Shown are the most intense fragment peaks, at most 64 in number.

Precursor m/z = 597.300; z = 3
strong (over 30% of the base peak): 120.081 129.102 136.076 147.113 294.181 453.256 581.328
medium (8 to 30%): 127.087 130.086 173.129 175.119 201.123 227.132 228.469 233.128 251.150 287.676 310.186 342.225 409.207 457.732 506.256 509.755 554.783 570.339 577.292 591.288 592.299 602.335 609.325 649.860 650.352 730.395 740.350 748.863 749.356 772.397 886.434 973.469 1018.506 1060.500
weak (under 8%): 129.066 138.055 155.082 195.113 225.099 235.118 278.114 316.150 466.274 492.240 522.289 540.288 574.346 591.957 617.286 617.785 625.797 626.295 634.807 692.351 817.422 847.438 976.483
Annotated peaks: 147.113 (y1), 294.181 (y2), 409.207 (y3), 522.289 (y4), 609.325 (y5), 772.397 (y6), 886.434 (y7), 973.469 (y8), 1060.500 (y9), 342.225 (b3), 602.335 (b5), 730.395 (b6), 817.422 (b7), 1018.506 (b9), 509.755 (b9^2), 591.288 (b10^2), 634.807 (b11^2), 748.863 (b13^2), 129.102 (y1-18), 130.086 (y1-17), 592.299 (y5-17), 625.797 (b11-18^2), 626.295 (b11-17^2), 740.350 (b13-17^2), 574.346 (a5), 173.129 (internal SI-28), 201.123 (internal SI), 278.114 (internal NY), 316.150 (internal SID), 120.081 (imm(F)), 136.076 (imm(Y))
Likeliest peptide: RGKPYQSSNYSIDFK
Probability correct: 0.99
Also possible: none
Modifications: none
Monoisotopic mass: 1788.8795 Da
Bond coverage: 11 of 14
Taxon: Homo sapiens
Measured neutral mass: 1788.878 Da

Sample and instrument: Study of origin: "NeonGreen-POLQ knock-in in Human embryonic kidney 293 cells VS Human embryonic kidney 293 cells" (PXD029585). The sample was obtained from Homo sapiens. Sample conditions: strain: HEK-293T; material: nuclear extract; extract: mNeonGreen-Trap immunoprecipitation. Proteolysis was carried out with trypsin. Measured on Orbitrap Exploris 480 (HCD).